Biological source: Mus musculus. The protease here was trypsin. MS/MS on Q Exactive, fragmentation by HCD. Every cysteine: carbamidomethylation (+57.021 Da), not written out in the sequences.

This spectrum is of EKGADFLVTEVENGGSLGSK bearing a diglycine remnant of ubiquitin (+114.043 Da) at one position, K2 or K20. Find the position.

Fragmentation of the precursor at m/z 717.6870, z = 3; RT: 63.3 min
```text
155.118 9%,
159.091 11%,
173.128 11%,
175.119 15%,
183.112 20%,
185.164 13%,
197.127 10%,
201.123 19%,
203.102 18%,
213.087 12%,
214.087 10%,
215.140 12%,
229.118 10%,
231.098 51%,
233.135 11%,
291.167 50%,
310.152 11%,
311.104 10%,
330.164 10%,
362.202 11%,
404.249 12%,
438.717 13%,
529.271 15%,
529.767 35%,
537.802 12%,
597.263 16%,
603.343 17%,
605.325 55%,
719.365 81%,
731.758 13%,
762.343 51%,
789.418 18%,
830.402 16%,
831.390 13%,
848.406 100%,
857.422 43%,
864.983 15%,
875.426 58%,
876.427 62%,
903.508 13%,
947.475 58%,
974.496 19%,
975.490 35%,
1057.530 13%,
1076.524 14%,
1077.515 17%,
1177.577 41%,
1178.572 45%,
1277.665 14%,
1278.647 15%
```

b6 at 762.343, y9 at 848.406 and b7 at 875.426 can be explained by K2 but not by K20. The site is K2: EK[GG]GADFLVTEVENGGSLGSK.

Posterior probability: 0.99
Ions assigned:
ion	m/z
y3	291.167
y4	404.249
y7	605.325
y8	719.365
y9	848.406
y10	947.475
y11	1076.524
y12	1177.577
b6	762.343
b7	875.426
b8	974.496
y9-H2O	830.402
y9-NH3	831.390
b5-H2O	597.263
b7-H2O	857.422
b9-H2O	1057.530
b9-H2O 2+	529.271
b9-NH3 2+	529.767
int VT-CO	173.128
int VT-H2O	183.112
int VT	201.123
int TE-CO	203.102
int TE-H2O	213.087
int EV	229.118
int TE	231.098
int VTE	330.164
b7 13C	876.427
y12 13C	1178.572